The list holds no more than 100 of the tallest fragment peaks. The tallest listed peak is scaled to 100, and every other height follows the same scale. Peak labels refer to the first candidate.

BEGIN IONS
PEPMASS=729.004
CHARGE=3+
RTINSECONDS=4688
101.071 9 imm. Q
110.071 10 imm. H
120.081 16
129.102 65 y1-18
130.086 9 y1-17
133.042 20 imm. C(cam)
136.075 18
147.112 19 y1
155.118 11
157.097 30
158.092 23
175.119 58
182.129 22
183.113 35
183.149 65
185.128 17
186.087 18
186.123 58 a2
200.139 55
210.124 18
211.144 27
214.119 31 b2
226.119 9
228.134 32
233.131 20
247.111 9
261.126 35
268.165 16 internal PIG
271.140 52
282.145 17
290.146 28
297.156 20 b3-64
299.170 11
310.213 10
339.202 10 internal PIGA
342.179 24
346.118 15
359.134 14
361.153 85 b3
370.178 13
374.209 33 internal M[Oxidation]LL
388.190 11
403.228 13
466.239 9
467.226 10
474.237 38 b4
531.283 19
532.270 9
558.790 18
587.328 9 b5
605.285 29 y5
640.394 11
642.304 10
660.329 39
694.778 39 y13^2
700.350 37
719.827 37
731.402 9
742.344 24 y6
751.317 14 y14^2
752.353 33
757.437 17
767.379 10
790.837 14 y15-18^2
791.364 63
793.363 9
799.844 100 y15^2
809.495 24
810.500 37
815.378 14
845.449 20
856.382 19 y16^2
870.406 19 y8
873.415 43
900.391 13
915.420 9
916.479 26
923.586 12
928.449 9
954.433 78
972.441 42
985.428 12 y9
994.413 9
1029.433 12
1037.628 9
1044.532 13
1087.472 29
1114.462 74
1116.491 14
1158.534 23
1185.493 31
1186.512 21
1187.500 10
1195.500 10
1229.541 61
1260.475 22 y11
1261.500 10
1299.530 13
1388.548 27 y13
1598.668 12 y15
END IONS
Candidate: NVM[Oxidation]LLPIGAC[Carbamidomethyl]DDGAHSQNEK - firm
Modified residues: oxidation on M3 and carbamidomethylation on C10
Chemical formula: C89H145N27O33S2
Backbone bonds with an ion: 12 of 19
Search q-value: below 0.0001
Protein match: Peptidase M20 dimerisation domain-containing protein (DPMN_000796, A0A9D4RS62)
Measured neutral mass: 2183.990 Da
Stretches of unproven order: N1-V2, G8-A9, C10-D11, G13-A14, S16-E19
Likely also present: GVNAC[Carbamidomethyl]YMEQLDR (2+, m/z 728.32): b2 157.10, y1 175.12, b3 271.14, y2 290.15, b4 342.18, y3 403.23, y4 531.28, y5 660.33, y6 791.36, y7 954.43, y8 1114.46, y9 1185.49

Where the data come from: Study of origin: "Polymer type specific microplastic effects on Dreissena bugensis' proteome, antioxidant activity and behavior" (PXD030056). The sample analysed here came from Dreissena rostriformis bugensis. Conditions of this sample: material: digestive gland. The protein sample was treated with trypsin for digestion. The mass spectrometer was Q Exactive HF-X.